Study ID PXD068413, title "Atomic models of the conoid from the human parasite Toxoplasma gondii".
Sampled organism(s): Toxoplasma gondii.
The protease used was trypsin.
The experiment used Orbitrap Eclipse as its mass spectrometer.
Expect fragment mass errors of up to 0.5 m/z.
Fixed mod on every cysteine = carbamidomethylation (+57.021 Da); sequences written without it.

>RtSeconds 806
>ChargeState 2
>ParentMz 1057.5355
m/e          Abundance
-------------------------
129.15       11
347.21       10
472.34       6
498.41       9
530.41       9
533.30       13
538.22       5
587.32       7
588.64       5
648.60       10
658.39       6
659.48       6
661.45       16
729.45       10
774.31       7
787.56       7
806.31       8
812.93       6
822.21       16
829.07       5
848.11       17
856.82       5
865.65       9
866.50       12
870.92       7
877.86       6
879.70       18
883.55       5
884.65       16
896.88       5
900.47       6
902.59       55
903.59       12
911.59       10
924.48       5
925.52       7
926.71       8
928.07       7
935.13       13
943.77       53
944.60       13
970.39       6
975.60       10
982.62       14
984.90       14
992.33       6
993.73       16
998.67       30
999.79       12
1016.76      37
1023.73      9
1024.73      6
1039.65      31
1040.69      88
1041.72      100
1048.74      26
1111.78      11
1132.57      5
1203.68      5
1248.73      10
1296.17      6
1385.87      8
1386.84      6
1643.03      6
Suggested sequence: VKEN[Deamidated]DAAHHEAHLKGESIK
Confidence: 98%
Modifications: deamidation on N4 | Formula: C90H144N28O31 | Monoisotopic mass: 2113.0552 Da | Precursor mass error: +0.6 ppm | Matched intensity: 35% | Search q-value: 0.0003 | Protein: Ribosomal protein RPL21 (RPL21, A0A125YMU0) | Residues: 109-127 | Measured neutral mass: 2113.056 Da | Order not fixed by the main ion series: V1-K2, H12-L13, G15-E16, I18-K19
Identified fragments: 129.15: y1-H2O+ | 347.21: y3+ | 472.34: b4+ | 533.30: y5+ | 587.32: b5+ | 658.39: b6+ | 661.45: y6+ | 729.45: b7+ | 812.93: y15-H2O++ | 822.21: y15++ | 866.50: b8+ | 879.70: y16++ | 884.65: b16++ | 911.59: y8+ | 928.07: b17++ | 935.13: y17-H2O++ | 943.77: y17++ | 975.60: a9+ or b18-H2O++ | 982.62: y9+ | 1048.74: precursor-H2O++ | 1111.78: y10+ | 1132.57: b10+ | 1203.68: b11+ | 1248.73: y11+ | 1385.87: y12+ | 1386.84: y12+ 13C